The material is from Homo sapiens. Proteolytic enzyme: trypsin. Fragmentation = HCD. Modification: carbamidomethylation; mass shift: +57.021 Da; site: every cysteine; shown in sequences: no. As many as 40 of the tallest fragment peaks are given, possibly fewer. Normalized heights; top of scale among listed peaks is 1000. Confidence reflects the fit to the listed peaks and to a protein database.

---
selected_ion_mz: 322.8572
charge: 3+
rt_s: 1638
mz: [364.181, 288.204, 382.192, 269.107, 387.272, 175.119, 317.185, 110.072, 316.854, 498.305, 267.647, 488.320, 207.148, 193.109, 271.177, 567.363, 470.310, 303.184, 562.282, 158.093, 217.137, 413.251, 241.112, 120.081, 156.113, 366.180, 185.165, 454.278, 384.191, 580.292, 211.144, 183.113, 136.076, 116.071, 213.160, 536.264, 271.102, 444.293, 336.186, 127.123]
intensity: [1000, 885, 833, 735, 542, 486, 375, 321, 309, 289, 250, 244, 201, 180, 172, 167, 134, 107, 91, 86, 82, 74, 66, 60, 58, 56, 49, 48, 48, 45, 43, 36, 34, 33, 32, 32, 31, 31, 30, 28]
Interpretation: HMLPTVLR
Estimated probability: 99%
Formula: C43H75N13O10S; Calculated monoisotopic mass: 965.5481 Da; Precursor mass error: +1.8 ppm; Intensity explained: 79%; Bonds covered: 6 of 7; Protein: Serine/threonine-protein phosphatase 2A 65 kDa regulatory subunit A alpha isoform (PPP2R1A, P30153); Location: 520-527; Species: Homo sapiens; Observed mass: 965.550 Da; Order not shown by the fragments: H1-M2
Matched peaks:
364.181 → b3-H2O
288.204 → y2
382.192 → b3
269.107 → b2
387.272 → y3
175.119 → y1
317.185 → p-NH3³⁺
110.072 → imm H
316.854 → p-H2O³⁺
488.320 → y4
271.177 → y2-NH3
567.363 → y5-H2O
470.310 → y4-H2O
562.282 → b5-H2O
158.093 → y1-NH3
241.112 → a2
185.165 → internal VL-CO
580.292 → b5
211.144 → internal LP
213.160 → internal VL